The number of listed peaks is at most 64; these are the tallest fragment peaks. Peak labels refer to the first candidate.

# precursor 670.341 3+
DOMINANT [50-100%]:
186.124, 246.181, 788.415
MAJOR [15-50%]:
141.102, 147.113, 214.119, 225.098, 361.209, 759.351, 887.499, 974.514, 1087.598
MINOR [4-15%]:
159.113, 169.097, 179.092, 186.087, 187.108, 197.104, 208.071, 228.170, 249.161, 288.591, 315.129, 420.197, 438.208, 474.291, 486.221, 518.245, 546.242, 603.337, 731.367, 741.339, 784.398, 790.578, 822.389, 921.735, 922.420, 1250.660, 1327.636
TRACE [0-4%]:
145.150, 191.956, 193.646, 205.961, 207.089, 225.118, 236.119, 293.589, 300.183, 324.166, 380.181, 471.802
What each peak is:
147.11 y1 +K
246.18 y2 +V
361.21 y3 +D
474.29 y4 +I
603.34 y5 +E
788.42 y7 +GQ
974.51 y9 +SV
1087.60 y10 +L
1250.66 y11 +Y
214.12 b2 +NV
438.21 b4 +SH
759.35 b7 +PSH
380.18 b7²⁺
922.42 b8 +Y
228.17 y2-H2O
420.20 b4-H2O
741.34 b7-H2O
186.12 a2
159.11 int. VS-CO
169.10 int. VS-H2O
186.09 int. GQ
187.11 int. VS
197.10 int. SH-CO
207.09 int. SH-H2O
225.10 int. SH
315.13 int. GQE
324.17 int. VSH
486.22 int. QEID
Call: NVSHPSHYLSVGQEIDVK
Confidence: confident, 99%
Close rivals: -
Elemental formula: C88H137N25O29
Monoisotopic mass: 2008.0014 Da
Share of listed intensity explained: 81%
Precursor neutral mass: 2008.001 Da

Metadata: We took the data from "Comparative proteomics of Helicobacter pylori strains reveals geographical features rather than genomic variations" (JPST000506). Experimental condition: organism: Helicobacter pylori. Protein digestion was performed with trypsin.